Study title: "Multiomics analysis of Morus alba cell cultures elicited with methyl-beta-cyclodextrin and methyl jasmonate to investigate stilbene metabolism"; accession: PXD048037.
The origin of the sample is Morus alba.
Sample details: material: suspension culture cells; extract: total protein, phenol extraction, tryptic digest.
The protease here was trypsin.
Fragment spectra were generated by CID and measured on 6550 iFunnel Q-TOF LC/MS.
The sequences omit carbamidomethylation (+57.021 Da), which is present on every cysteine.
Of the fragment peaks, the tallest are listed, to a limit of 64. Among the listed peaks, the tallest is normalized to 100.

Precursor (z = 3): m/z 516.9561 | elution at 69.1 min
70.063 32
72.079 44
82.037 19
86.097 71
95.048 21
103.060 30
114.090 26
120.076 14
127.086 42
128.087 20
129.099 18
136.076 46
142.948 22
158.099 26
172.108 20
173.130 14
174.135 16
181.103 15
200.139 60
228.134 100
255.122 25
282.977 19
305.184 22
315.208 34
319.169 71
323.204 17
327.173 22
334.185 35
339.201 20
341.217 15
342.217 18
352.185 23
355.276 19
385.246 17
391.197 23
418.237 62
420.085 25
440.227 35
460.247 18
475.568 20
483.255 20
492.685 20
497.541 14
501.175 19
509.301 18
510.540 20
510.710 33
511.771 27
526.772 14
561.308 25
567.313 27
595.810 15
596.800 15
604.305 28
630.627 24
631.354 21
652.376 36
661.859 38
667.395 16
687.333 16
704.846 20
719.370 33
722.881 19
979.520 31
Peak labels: 319.17 -> y(3), 418.24 -> y(4), 631.35 -> y(6), 483.26 -> y(8)²⁺, 511.77 -> y(9)²⁺, 561.31 -> y(10)²⁺, 228.13 -> b(2), 341.22 -> b(3), 595.81 -> y(11)-H2O²⁺, 323.20 -> b(3)-H2O, 509.30 -> b(5)-H2O, 567.31 -> b(6)-NH3, 200.14 -> a(2), 72.08 -> imm V, 86.10 -> imm L/I, 136.08 -> imm Y
Top candidate: NLLSVGYK[Carbamyl]NVVGSR (85%); none of these (15%)
Modified residues: carbamylation on K8
Chemical formula: C67H113N21O21
Calculated mass: 1547.8420 Da
Precursor error: +2.9 ppm
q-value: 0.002
Observed mass: 1547.846 Da